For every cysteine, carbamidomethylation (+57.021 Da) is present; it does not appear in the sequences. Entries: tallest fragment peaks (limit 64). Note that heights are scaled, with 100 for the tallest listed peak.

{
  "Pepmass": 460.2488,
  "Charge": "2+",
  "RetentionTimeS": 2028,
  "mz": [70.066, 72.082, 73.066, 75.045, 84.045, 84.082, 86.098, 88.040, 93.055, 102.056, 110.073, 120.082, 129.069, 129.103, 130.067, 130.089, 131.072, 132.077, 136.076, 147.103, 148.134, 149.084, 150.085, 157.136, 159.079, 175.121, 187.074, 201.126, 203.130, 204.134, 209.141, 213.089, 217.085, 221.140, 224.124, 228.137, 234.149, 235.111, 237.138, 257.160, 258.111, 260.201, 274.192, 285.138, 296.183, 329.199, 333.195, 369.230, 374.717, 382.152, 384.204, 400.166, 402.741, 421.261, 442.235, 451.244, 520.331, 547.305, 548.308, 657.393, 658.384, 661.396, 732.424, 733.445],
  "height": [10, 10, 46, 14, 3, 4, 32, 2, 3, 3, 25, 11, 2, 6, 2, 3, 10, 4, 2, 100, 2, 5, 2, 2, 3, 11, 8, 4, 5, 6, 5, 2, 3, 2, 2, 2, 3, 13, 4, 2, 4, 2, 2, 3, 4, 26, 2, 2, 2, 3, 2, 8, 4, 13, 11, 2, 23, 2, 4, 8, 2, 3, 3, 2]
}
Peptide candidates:
* DFHVFVR | firm
Chemical formula: C44H62N12O10
Calculated mass: 918.4712 Da
Error: +12.9 ppm
Matched intensity: 31%
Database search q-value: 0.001
Protein's organism: Homo sapiens
Cleavage: one end was not made by the enzyme
Order not shown by the fragments: D1-F2
Annotated peaks: {"y1+": 175.121, "y2+": 274.192, "y3+": 421.261, "y4+": 520.331, "y5+": 657.393, "y5++": 329.199, "b3+": 400.166, "b3-H2O+": 382.152, "a1+": 88.040, "a2+": 235.111, "precursor-H2O++": 451.244, "imm(V)": 72.082, "imm(H)": 110.073, "imm(F)": 120.082}

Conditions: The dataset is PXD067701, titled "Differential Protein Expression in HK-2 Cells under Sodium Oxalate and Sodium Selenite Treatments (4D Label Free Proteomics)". The sample comes from Homo sapiens. The sample: strain: HK-2; material: cells; treatment: sodium oxalate. Digested with trypsin. Fragment spectra were generated by HCD and measured on Q Exactive.